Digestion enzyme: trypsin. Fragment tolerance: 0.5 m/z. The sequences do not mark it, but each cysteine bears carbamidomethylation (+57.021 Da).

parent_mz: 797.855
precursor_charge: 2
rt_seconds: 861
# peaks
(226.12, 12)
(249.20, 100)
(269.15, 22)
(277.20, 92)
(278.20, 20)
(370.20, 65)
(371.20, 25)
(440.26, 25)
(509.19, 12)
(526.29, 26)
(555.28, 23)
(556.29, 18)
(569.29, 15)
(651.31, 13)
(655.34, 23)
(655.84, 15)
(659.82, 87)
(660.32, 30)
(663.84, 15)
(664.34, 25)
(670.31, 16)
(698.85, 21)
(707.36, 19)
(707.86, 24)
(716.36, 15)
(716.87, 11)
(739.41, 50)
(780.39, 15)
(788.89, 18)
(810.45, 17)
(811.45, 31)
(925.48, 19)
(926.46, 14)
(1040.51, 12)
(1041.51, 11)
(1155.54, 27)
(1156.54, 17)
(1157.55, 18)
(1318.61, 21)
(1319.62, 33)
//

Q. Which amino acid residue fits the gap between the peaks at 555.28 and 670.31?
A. The gap amounts to 115.03; the matching residue is aspartate (D) at residue mass 115.03.

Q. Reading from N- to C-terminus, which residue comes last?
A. Tyrosine (Y).

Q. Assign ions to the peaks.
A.
269.15 y2
370.20 y3
526.29 y5
739.41 y7
810.45 y8
925.48 y9
1040.51 y10
1155.54 y11
1318.61 y12
659.82 y12++
716.36 y13++
277.20 b2
440.26 b3
555.28 b4
670.31 b5
663.84 b12++
664.34 y6-H2O
569.29 y11-H2O++
249.20 a2
707.36 b13++ or y13-H2O++
788.89 precursor-H2O++
926.46 y9 iso1
1156.54 y11 iso1

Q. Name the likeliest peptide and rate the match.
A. YLYDDDAGRGVTSY, 0.99

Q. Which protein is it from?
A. Cerevisin (PRB1, P09232), residues 309 to 322.